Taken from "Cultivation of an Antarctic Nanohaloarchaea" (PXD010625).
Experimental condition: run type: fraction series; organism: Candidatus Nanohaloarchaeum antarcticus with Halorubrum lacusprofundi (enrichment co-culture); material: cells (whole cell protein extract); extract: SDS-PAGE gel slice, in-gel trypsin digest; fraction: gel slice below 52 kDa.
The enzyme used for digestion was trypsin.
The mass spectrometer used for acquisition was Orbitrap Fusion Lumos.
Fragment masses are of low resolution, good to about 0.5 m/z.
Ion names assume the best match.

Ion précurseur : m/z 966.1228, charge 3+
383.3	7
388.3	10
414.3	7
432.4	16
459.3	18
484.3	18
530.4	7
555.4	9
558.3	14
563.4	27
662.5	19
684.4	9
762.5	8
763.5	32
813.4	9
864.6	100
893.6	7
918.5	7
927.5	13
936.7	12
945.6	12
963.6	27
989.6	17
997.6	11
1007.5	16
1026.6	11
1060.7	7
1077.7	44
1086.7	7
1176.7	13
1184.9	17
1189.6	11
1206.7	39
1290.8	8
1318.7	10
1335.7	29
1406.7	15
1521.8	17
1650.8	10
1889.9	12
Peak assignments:
388.3: b5
414.3: y4-H2O
432.4: y4
459.3: b6
530.4: a7
558.3: b7
563.4: y5
662.5: y6
762.5: b9
763.5: y7
864.6: y8
918.5: b11-H2O
936.7: y18-H2O++
945.6: y18++ or y9-H2O
963.6: y9
989.6: b12-H2O
1007.5: b12
1060.7: y10-NH3
1077.7: y10
1086.7: b13-H2O
1189.6: y11-NH3
1206.7: y11
1290.8: y26++
1318.7: y12-NH3
1335.7: y12
1406.7: y13
1521.8: y14
1650.8: y15
1889.9: y18
Best candidate: AGGMAAVGFSSAPAAEDAEENVTTVMSAVR, probability 99%
Chemical formula: C120H194N34O45S2
Monoisotopic mass: 2895.3379 Da
Backbone bonds with an ion: 18 of 29
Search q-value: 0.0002
Observed mass: 2895.347 Da
Stretches of unproven order: A1-M4, G8-F9, S10-A12, P13-A15, S27-R30